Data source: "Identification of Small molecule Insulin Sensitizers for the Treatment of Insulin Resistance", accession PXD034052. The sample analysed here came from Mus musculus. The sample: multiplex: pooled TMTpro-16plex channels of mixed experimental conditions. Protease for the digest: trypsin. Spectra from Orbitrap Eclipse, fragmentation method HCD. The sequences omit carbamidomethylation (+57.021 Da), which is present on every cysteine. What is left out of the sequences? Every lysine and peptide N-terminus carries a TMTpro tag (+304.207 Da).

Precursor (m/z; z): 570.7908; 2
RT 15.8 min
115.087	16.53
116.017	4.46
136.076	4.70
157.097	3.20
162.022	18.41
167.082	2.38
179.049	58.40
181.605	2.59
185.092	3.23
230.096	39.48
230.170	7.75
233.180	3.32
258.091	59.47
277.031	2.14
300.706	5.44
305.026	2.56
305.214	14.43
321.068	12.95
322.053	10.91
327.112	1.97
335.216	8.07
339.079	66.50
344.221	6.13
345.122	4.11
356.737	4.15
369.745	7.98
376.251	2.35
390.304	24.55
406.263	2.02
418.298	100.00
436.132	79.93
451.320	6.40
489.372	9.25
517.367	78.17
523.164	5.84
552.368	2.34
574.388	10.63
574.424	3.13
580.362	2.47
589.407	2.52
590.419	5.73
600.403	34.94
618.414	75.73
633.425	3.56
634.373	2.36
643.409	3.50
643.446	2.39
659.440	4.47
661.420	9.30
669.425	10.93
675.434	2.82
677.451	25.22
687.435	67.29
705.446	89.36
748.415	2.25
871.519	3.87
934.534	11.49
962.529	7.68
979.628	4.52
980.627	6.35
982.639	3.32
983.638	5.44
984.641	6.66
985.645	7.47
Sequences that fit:
* LVTSPCC (confidence 99%)
Mods: only the fixed ones; Chemical formula: C41[13C]7H82N10[15N]2O15S2; Theoretical neutral mass: 1139.5640 Da; Precursor error: +2.7 ppm; Intensity explained: 80%; Cleavages seen: 6 of 6; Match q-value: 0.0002; Protein match: Heat shock protein HSP 90-alpha (Hsp90aa1, P07901); Taxon: Mus musculus; Measured neutral mass: 1139.567 Da; Termini: one end was not made by the enzyme
Fragment matches:
115.087	16.53 <none>
116.017	4.46 <none>
136.076	4.70 <none>
157.097	3.20 <int SP-CO>
162.022	18.41 <none>
167.082	2.38 <int SP-H2O>
179.049	58.40 <y1>
181.605	2.59 <none>
185.092	3.23 <int SP>
230.096	39.48 <int PC-CO>
230.170	7.75 <none>
233.180	3.32 <none>
258.091	59.47 <int PC>
277.031	2.14 <none>
300.706	5.44 <none>
305.026	2.56 <none>
305.214	14.43 <whole tag>
321.068	12.95 <y2-H2O>
322.053	10.91 <none>
327.112	1.97 <int SPC-H2O>
335.216	8.07 <none>
339.079	66.50 <y2>
344.221	6.13 <none>
345.122	4.11 <int SPC>
356.737	4.15 <none>
369.745	7.98 <none>
376.251	2.35 <none>
390.304	24.55 <a1>
406.263	2.02 <none>
418.298	100.00 <b1>
436.132	79.93 <y3>
451.320	6.40 <none>
489.372	9.25 <a2>
517.367	78.17 <b2>
523.164	5.84 <y4>
552.368	2.34 <none>
574.388	10.63 <none>
574.424	3.13 <none>
580.362	2.47 <none>
589.407	2.52 <none>
590.419	5.73 <a3>
600.403	34.94 <b3-H2O>
618.414	75.73 <b3>
633.425	3.56 <none>
634.373	2.36 <none>
643.409	3.50 <none>
643.446	2.39 <none>
659.440	4.47 <none>
661.420	9.30 <none>
669.425	10.93 <none>
675.434	2.82 <none>
677.451	25.22 <a4>
687.435	67.29 <b4-H2O>
705.446	89.36 <b4>
748.415	2.25 <none>
871.519	3.87 <none>
934.534	11.49 <a6>
962.529	7.68 <b6>
979.628	4.52 <none>
980.627	6.35 <none>
982.639	3.32 <none>
983.638	5.44 <none>
984.641	6.66 <none>
985.645	7.47 <none>